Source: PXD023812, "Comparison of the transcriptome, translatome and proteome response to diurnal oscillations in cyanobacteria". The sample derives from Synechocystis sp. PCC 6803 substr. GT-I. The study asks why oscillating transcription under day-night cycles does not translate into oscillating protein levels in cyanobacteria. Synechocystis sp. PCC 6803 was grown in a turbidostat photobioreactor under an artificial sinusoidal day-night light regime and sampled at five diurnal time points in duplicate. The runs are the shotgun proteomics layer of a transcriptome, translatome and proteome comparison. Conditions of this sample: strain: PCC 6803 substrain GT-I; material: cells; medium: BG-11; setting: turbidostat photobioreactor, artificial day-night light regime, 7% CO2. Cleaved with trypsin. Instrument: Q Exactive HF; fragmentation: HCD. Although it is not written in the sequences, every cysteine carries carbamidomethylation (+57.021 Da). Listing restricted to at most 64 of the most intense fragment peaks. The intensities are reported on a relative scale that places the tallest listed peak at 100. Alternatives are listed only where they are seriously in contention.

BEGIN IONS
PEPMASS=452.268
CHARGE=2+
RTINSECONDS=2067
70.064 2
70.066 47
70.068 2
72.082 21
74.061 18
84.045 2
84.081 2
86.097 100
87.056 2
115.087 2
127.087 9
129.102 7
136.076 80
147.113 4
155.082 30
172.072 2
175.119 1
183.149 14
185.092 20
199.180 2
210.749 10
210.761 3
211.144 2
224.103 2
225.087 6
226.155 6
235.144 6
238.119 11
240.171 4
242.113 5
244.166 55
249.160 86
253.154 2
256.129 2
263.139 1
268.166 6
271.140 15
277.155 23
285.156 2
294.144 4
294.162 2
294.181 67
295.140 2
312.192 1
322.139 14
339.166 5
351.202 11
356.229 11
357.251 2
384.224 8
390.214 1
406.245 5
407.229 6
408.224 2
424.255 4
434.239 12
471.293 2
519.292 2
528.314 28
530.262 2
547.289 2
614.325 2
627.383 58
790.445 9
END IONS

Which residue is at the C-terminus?
K, that is, lysine.

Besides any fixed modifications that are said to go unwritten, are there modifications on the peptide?
No modification to report.

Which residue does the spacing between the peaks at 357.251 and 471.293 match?
The gap equals 114.042 and corresponds to asparagine (N), which has a residue mass of 114.043.

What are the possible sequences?
LYVGNLPK - very strong, 99%

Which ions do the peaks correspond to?
| m/z | ion |
|---|---|
| 70.066 | immonium P |
| 72.082 | immonium V |
| 84.081 | immonium K-NH3 |
| 86.097 | immonium L/I |
| 87.056 | immonium N |
| 129.102 | y1-H2O |
| 136.076 | immonium Y |
| 147.113 | y1 |
| 172.072 | int(GN) |
| 183.149 | int(LP-CO) |
| 211.144 | int(LP) |
| 226.155 | y2-H2O |
| 235.144 | int(YV-CO) |
| 244.166 | y2 |
| 249.160 | a2 |
| 263.139 | int(YV) |
| 271.140 | int(VGN) |
| 277.155 | b2 |
| 285.156 | int(GNL) |
| 357.251 | y3 |
| 384.224 | int(VGNL) |
| 471.293 | y4 |
| 519.292 | a5 |
| 528.314 | y5 |
| 530.262 | b5-NH3 |
| 547.289 | b5 |
| 627.383 | y6 |
| 790.445 | y7 |

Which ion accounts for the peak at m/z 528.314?
The ion y5 gives the peak at m/z 528.314; it corresponds to the last 5 residues (GNLPK), charge 1+.

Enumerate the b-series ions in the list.
b2 and b5.